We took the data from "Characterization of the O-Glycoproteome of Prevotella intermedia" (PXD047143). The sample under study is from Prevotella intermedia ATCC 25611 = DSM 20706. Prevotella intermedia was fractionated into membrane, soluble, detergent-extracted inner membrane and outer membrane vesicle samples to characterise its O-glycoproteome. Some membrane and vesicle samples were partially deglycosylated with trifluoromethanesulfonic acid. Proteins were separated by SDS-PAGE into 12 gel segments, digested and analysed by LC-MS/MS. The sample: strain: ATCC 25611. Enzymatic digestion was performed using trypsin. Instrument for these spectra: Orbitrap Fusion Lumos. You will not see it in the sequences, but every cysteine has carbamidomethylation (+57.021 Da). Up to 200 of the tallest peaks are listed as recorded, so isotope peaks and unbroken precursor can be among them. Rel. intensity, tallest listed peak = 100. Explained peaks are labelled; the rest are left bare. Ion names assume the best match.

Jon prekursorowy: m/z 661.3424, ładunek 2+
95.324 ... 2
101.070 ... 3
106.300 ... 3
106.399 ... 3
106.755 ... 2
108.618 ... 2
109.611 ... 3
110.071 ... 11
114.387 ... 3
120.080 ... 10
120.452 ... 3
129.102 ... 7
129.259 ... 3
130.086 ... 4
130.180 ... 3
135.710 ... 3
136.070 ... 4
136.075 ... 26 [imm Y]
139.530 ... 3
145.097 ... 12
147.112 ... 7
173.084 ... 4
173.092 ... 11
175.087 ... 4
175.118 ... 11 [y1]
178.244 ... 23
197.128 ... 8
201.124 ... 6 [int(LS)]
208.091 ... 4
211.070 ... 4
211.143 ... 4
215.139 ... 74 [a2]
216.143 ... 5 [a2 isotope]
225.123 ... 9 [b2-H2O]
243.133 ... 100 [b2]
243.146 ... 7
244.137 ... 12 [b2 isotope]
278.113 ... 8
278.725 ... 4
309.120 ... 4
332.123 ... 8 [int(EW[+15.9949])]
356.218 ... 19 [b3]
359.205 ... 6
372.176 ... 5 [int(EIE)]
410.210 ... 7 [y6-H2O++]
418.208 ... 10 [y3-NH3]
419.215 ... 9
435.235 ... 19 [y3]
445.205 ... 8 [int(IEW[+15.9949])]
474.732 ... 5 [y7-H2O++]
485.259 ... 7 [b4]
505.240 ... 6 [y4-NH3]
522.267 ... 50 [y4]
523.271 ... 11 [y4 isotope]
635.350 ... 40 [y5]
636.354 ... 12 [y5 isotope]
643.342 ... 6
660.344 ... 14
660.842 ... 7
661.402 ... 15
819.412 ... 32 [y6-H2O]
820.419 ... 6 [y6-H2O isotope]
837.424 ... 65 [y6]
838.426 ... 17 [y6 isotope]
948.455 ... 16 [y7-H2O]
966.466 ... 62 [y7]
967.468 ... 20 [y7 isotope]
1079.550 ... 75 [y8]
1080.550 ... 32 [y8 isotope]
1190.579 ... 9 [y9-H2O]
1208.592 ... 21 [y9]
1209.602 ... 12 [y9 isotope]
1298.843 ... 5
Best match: IEIEW[+15.9949]LSPYR [90%]
Modified residues: oxidation on W5
Mass error: -0.9 ppm
Share of listed intensity explained: 77%
Precursor neutral mass: 1320.670 Da
Residues the ladder does not order: P8-Y9